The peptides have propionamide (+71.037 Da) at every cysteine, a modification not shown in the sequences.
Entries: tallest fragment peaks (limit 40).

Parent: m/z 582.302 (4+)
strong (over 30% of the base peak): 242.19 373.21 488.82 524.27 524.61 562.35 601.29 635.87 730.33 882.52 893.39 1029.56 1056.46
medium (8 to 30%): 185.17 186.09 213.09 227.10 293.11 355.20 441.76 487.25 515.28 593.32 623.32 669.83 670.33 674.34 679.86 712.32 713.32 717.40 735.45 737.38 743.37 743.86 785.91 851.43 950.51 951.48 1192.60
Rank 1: IKPTRPIGLFM(ox)YYENNPEK
Estimated confidence: 0.99
Elemental formula: C107H164N26O30S; Backbone bonds with an ion: 9 of 18; From protein: Acyl-coenzyme A synthetase ACSM1, mitochondrial (ACSM1, Q9BEA2); Residues whose order the peaks leave open: I1-K2, P3-L9, P17-K19
Fragment assignments: 373.21 y3 +PEK, 487.25 y4 +N, 601.29 y5 +N, 730.33 y6 +E, 893.39 y7 +Y, 1056.46 y8 +Y, 242.19 b2 +IK, 488.82 b9 2+, 562.35 b10 2+ +F, 635.87 b11 2+ +M(ox), 717.40 b12 2+ +Y, 712.32 y6-H2O, 227.10 int(PE), 293.11 int(YE)

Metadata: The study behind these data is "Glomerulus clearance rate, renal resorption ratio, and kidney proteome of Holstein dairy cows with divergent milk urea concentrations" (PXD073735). Organism of origin: Bos taurus. The sample: strain: German Holstein; material: kidney cortex and medulla; medium: total mixed ration, 15% crude protein. The proteins underwent trypsin digestion. Instrument for these spectra: Q Exactive HF.